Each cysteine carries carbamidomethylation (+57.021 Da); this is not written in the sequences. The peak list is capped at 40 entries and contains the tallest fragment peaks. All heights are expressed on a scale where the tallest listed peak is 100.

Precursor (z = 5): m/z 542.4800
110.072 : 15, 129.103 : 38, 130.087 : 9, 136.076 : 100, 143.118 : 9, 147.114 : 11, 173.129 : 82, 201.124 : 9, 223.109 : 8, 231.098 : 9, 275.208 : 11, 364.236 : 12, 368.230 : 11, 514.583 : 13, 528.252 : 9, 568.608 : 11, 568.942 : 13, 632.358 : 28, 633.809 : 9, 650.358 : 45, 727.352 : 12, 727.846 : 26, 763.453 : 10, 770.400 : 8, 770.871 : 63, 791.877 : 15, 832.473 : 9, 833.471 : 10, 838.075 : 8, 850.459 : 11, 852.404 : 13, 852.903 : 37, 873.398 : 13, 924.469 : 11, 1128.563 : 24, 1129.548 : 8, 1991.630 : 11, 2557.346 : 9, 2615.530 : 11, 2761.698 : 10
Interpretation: (ac)-LLHQTGLSLYSTSHGFYEEEVKK, highly likely
Modified residues: acetylation on the N-terminus
Calculated mass: 2707.3493 Da
Species: Homo sapiens
Precursor neutral mass: 2707.364 Da
Residues the ladder does not order: L1-L9, T12-H14, G15-F16, Y17-E18, E19-V21
Identified fragments: 110.072 is Imm-H, 129.103 is y(1)-H2O, 130.087 is y(1)-NH3, 136.076 is Imm-Y, 147.114 is y(1), 275.208 is y(2), 568.608 is y(14) 3+, 568.942 is y(14) 3+ isotope, 632.358 is y(5), 727.352 is y(12) 2+, 770.871 is y(13) 2+, 852.404 is y(14) 2+, 924.469 is y(7), 1128.563 is y(9)

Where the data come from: The specimen is from Homo sapiens. The digesting enzyme was trypsin. Acquired with HCD fragmentation.